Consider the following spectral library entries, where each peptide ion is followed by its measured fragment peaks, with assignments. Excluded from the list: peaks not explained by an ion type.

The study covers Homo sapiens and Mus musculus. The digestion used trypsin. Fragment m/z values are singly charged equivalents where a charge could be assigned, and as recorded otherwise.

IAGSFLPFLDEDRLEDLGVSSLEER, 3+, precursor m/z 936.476
[
(120.080,28) <imm(F)>
(157.133,41) <a2>
(175.118,12) <y1>
(185.128,48) <b2>
(242.148,17) <b3>
(274.117,13) <internal GSF-H2O>
(292.128,11) <internal GSF>
(311.171,12) <b4-H2O>
(329.180,22) <b4>
(363.164,14) <internal AGSF>
(448.253,41) <a5>
(458.237,36) <b5-H2O>
(476.249,62) <b5>
(561.335,21) <a6>
(571.319,21) <b6-H2O>
(589.333,21) <b6>
(720.350,12) <y6>
(876.441,11) <y8>
(989.520,36) <y9>
(1283.641,12) <y22²⁺>
(1312.149,55) <y23²⁺>
(1502.775,16) <y13>
(1746.842,16) <y15>
(1861.869,36) <y16>
(2122.021,34) <y18>
(2201.061,12) <y19-H2O>
(2219.070,999) <y19>
(2332.149,175) <y20>
(2479.224,77) <y21>
(2623.264,183) <y23>
(2694.306,81) <y24>
]
Confidence in the match: 99%

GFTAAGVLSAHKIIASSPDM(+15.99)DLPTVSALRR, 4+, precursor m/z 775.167
[
(120.080,121) <imm(F)>
(177.101,190) <a2>
(205.095,129) <b2>
(228.132,64) <internal AGV>
(288.131,76) <b3-H2O>
(306.142,120) <b3>
(341.214,54) <internal AGVL>
(359.169,92) <b4-H2O>
(430.206,48) <b5-H2O>
(794.423,59) <y22³⁺>
(830.914,91) <y15²⁺>
(832.112,87) <y23³⁺>
(866.432,57) <y16²⁺>
(965.193,134) <y28³⁺>
(1012.622,51) <y9>
(1043.561,49) <y19²⁺>
(1123.590,107) <b12-NH3>
(1274.674,44) <y11>
(1486.749,117) <y13>
(1844.934,173) <y17>
(1958.012,106) <y18>
(2496.299,69) <b25>
(2586.402,122) <y25-CH4SO>
(2593.360,83) <y24>
(2650.421,719) <y25>
(2721.448,999) <y26>
(2728.472,33) <y27-CH4SO>
(2792.495,659) <y27>
(2893.527,579) <y28>
(3097.621,198) <precursor>
]
Confidence in the match: 99%